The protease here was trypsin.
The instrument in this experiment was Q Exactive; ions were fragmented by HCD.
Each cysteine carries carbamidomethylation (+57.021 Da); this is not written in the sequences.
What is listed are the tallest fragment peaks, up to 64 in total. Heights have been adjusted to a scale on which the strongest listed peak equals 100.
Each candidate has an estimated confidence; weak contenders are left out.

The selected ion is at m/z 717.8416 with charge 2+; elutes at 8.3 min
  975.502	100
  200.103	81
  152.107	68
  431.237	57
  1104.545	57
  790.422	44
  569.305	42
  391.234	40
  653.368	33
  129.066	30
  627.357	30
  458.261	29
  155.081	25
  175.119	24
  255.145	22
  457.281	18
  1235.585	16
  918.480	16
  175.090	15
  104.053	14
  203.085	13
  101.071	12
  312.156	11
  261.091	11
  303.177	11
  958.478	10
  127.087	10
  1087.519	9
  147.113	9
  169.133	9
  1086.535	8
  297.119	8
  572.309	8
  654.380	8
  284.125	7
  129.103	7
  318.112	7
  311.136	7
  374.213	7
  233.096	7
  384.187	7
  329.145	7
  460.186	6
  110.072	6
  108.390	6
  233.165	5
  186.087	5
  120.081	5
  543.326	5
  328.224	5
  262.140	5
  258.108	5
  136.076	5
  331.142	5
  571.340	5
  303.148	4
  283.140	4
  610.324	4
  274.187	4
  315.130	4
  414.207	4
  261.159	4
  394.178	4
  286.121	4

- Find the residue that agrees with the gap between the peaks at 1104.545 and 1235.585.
  The interval measures 131.040 and matches methionine (M), residue mass 131.040.

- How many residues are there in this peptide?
  Residues: 13.

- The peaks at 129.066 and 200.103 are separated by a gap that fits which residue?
  Gap 71.037: alanine (A), residue mass 71.037.

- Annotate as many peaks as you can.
  175.119 y1 +R, 303.177 y2 +Q, 374.213 y3 +A, 431.237 y4 +G, 627.357 y5 +K[Crotonyl], 790.422 y6 +Y, 918.480 y7 +Q, 975.502 y8 +G, 1104.545 y9 +E, 1235.585 y10 +M, 129.066 b2 +GA, 200.103 b3 +A, 331.142 b4 +M, 460.186 b5 +E, 414.207 y4-NH3, 958.478 y8-NH3, 1086.535 y9-H2O, 1087.519 y9-NH3, 101.071 a2, 303.148 a4, 175.090 internal-AM-CO, 186.087 internal-GQ, 203.085 internal-AM, 233.096 internal-ME-CO, 261.091 internal-ME, 297.119 internal-EGQ-H2O, 315.130 internal-EGQ, 318.112 internal-MEG, 104.053 imm(M), 136.076 imm(Y)

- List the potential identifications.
    GAAMEGQYK[Crotonyl]GAQR: confident, 99%

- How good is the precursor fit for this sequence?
  A theoretical m/z of 717.8434 puts the error at -2.4 ppm.

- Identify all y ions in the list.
  y1, y2, y3, y4, y5, y6, y7, y8, y9 and y10.

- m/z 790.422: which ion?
  m/z 790.422 is assigned as y6, that is, the last 6 residues (YKGAQR), charge 1+.

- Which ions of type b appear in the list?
  b2, b3, b4 and b5.